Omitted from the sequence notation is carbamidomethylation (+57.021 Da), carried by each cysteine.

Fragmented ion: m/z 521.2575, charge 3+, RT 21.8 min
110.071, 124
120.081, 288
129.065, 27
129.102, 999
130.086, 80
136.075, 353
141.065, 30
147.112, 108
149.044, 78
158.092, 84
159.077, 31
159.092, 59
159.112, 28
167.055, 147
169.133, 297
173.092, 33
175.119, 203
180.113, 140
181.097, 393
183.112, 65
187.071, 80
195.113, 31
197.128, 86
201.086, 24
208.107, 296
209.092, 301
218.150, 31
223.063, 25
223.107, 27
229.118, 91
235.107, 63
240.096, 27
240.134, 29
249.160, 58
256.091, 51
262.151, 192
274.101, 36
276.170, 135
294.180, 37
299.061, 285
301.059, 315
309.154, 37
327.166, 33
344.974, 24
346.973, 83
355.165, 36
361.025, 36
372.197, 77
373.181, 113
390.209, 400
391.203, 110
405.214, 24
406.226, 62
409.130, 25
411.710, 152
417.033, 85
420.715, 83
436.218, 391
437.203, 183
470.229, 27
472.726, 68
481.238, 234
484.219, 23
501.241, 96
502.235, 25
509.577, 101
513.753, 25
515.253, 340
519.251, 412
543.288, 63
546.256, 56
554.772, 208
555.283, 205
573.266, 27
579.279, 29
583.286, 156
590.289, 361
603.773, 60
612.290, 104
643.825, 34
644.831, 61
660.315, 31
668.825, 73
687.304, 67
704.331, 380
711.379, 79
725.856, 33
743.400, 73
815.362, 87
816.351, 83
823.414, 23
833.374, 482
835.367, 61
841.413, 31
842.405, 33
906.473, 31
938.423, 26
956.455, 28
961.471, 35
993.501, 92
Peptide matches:
- QPLDFKENAEQSR, 0.99
Mods: none
Matched intensity: 53%
Bonds covered: 11 of 12
Protein match: Antithrombin-III (SERPINC1, P01008)
Protein's organism: Homo sapiens
Observed mass: 1560.751 Da
Marked peaks: 120.081 F immonium, 158.092 y1-NH3, 173.092 int(AE-CO), 175.119 y1, 201.086 int(AE), 208.107 b2-H2O, 209.092 b2-NH3, 229.118 int(LD), 262.151 y2, 276.170 int(FK), 372.197 y3-H2O, 373.181 y3-NH3, 390.209 y3, 405.214 int(FKE), 420.715 b7-H2O²⁺, 436.218 b4-H2O, 437.203 b4-NH3, 472.726 y8-NH3²⁺, 481.238 y8²⁺, 501.241 y4-H2O, 513.753 b9-NH3²⁺, 515.253 p-H2O³⁺, 519.251 y4, 546.256 y9-NH3²⁺, 554.772 y9²⁺, 573.266 y5-NH3, 583.286 b5-H2O, 590.289 y5, 603.773 y10-NH3²⁺, 612.290 y10²⁺, 660.315 y11-NH3²⁺, 668.825 y11²⁺, 687.304 y6-NH3, 704.331 y6, 711.379 b6-H2O, 815.362 y7-H2O, 816.351 y7-NH3, 833.374 y7, 841.413 b7-NH3, 961.471 y8
Probable second peptide in the scan: PVGESVSYSIHSTAK, 3+, precursor 521.27. Ions: 147.112 y1, 197.128 b2, 218.150 y2, 406.226 y4, 543.288 y5, 743.400 y7, 906.473 y8, 993.501 y9

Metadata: The analysed material came from Homo sapiens. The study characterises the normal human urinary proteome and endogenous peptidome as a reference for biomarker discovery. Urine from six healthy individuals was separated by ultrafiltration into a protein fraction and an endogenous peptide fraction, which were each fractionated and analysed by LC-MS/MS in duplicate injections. Sample details: material: urine; clinical group: healthy; extract: protein fraction (ultrafiltration retentate, digested); fraction: fraction 6; method: LC-MS/MS, Q Exactive. Method used for fragmentation: HCD.